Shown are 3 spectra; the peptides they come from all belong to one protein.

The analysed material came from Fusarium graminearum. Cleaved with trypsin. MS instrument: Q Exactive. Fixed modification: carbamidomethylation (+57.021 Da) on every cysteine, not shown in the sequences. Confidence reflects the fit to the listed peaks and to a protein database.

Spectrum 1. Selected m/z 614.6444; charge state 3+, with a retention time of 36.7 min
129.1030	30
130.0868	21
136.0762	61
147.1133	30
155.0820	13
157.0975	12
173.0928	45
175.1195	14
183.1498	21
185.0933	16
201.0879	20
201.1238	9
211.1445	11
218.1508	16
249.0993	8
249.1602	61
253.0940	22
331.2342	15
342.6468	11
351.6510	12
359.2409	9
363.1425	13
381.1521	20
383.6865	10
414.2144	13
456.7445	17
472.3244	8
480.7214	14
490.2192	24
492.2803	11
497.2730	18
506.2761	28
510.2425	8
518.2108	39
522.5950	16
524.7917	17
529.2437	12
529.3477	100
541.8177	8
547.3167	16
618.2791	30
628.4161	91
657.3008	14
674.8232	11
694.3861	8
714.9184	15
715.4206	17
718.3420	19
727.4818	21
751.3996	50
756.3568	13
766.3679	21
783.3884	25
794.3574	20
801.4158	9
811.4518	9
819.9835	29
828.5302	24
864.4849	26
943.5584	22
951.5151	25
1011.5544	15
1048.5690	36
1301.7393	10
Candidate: YIHDQHPSIGFTDLAK
Estimated probability: 99%
Ion assignments:
129.10 y1-H2O
130.09 y1-NH3
136.08 Imm-Y
147.11 y1
201.12 y2-NH3
218.15 y2
249.16 a2
331.23 y3
381.15 int. HDQ
414.21 b3
480.72 b8-H2O²⁺
518.21 int. HDQH
522.60 y14³⁺
524.79 y10²⁺
529.24 b4
547.32 y5
657.30 b5
694.39 y6
751.40 y7
756.36 b13²⁺
766.37 a6
783.39 y14²⁺
794.36 b6
864.48 y8
951.52 y9
1048.57 y10
Likely co-fragmented peptide: AEPLKNDKDTVVGIIAR/3 at m/z 613.68, with y1 175.12, b2 201.09, y3 359.24, y4 472.32, y5 529.35, y6 628.42, y7 727.48, y8 828.53, y9 943.56

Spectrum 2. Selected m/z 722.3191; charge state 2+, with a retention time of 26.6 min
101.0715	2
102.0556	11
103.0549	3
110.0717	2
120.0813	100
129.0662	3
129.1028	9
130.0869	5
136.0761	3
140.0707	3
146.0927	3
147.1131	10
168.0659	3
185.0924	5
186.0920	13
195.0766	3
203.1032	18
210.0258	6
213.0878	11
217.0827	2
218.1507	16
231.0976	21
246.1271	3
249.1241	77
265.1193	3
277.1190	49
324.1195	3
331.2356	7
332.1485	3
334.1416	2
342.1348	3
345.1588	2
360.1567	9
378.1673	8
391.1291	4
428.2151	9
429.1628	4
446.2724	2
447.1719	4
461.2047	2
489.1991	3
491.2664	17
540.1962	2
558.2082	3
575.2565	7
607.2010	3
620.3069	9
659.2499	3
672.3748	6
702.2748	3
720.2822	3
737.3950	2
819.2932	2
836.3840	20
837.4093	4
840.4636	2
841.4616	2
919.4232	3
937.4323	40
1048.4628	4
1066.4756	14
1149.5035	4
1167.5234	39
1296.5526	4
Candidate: FETETDTECIAK
Estimated probability: 99%
Ion assignments:
102.06 Imm-E
120.08 Imm-F
129.10 y1-H2O
130.09 y1-NH3
147.11 y1
203.10 int. ET-CO
213.09 int. ET-H2O
217.08 int. TD
218.15 y2
231.10 int. ET
249.12 a2
277.12 b2
331.24 y3
332.15 int. TET
345.16 int. CIA
360.16 b3-H2O
378.17 b3
391.13 int. TEC
447.17 int. TETD
489.20 b4-H2O
491.27 y4
575.26 y10-H2O²⁺
620.31 y5
836.38 y7
919.42 y8-H2O
937.43 y8
1048.46 y9-H2O
1066.48 y9
1149.50 y10-H2O
1167.52 y10

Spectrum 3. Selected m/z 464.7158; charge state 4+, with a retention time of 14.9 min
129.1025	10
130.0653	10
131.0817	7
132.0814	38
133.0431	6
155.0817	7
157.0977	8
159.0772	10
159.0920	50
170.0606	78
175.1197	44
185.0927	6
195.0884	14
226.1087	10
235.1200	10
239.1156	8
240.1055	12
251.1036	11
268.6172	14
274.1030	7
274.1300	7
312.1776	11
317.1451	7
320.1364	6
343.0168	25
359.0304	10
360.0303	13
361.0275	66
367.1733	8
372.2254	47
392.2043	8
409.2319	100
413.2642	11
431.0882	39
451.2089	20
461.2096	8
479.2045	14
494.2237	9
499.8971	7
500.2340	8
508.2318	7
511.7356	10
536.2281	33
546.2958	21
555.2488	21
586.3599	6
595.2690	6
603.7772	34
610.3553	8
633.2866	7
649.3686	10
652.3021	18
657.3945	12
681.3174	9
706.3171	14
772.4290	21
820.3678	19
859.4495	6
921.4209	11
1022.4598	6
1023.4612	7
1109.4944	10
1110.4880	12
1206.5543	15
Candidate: WATHGPPSTTNCHPHR
Estimated probability: 99%
Ion assignments:
133.04 Imm-C(cam)
159.09 Imm-W
175.12 y1
274.13 y6³⁺
312.18 y2
317.15 int. TTN
367.17 int. ATHG
392.20 y3-NH3
409.23 y3
461.21 y7²⁺
499.90 y13³⁺
500.23 y13³⁺ isotope
511.74 y8²⁺
546.30 y4
555.25 y9²⁺
595.27 y10-NH3²⁺
603.78 y10²⁺
652.30 y11²⁺
706.32 y5
820.37 y6
921.42 y7
1022.46 y8
1023.46 y8 isotope
1109.49 y9
1110.49 y9 isotope
1206.55 y10

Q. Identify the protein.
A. glutamine--fructose-6-phosphate transaminase (isomerizing) (FUG_LOCUS257679, I7L9F6, Gibberella zeae).

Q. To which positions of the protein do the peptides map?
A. WATHGPPSTTNCHPHR (88-103), FETETDTECIAK (135-146), YIHDQHPSIGFTDLAK (150-165).

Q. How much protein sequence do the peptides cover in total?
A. Sequence coverage is 6% (44 of 699 residues).